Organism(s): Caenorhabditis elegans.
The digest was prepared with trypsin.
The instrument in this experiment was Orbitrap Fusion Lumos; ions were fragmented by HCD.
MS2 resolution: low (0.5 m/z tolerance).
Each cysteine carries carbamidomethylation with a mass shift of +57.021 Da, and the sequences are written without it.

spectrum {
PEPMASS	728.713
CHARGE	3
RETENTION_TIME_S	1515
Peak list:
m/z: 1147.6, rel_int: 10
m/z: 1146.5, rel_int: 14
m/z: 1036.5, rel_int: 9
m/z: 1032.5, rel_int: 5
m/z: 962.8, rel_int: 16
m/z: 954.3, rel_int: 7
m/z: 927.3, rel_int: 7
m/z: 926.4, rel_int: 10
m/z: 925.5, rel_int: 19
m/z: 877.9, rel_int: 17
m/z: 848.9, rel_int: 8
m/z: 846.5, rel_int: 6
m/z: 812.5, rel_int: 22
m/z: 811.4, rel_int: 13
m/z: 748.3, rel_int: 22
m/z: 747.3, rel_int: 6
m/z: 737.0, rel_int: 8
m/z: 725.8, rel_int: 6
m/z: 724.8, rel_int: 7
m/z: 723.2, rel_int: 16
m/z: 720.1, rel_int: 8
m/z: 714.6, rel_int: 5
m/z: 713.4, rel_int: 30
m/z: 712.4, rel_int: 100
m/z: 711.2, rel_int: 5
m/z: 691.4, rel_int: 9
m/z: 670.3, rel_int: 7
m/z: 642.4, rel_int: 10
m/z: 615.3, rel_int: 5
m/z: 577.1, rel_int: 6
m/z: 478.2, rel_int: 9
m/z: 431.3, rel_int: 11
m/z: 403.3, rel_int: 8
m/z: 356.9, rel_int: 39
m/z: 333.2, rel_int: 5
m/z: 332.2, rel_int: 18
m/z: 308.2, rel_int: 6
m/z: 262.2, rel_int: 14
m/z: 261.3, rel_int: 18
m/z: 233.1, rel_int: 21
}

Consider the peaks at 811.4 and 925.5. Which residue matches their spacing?
Taking the difference yields 114.1, in agreement with asparagine (N), residue mass 114.0.

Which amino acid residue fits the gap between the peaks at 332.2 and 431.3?
A gap of 99.1 fits valine (V), residue mass 99.1.

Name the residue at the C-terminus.
R, that is, arginine.

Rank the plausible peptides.
IFAVMKGVADGGINVPHSESR (confidence 0.99)

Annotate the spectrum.
a2 = 233.1; b2 = 261.3; y2 = 262.2; y5++ = 308.2; b3 = 332.2; y6++ = 356.9; a4 = 403.3; b4 = 431.3; y4 = 478.2; y11++ = 577.1; y5 = 615.3; y13++ = 670.3; y20+++ = 691.4; y6 = 712.4; y6 M+1 = 713.4; b15++ = 737.0; b7 = 747.3; y15++ = 748.3; y7 = 811.4; b8 = 846.5; y17++ = 877.9; y8 = 925.5; y8 M+1 = 926.4; y19++ = 962.8; b10 = 1032.5; y20++ = 1036.5; b12 = 1146.5; b12 M+1 = 1147.6

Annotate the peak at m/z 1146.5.
Assignment for m/z 1146.5: b12, i.e. the first 12 residues (IFAVMKGVADGG), charge 1+.

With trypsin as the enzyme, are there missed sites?
1 in total, after K6.

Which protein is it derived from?
Large ribosomal subunit protein uL18 (rpl-5, P49405), residues 158 to 178.

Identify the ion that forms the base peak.
m/z 712.4 is y6: the last 6 residues (PHSESR), charge 1+.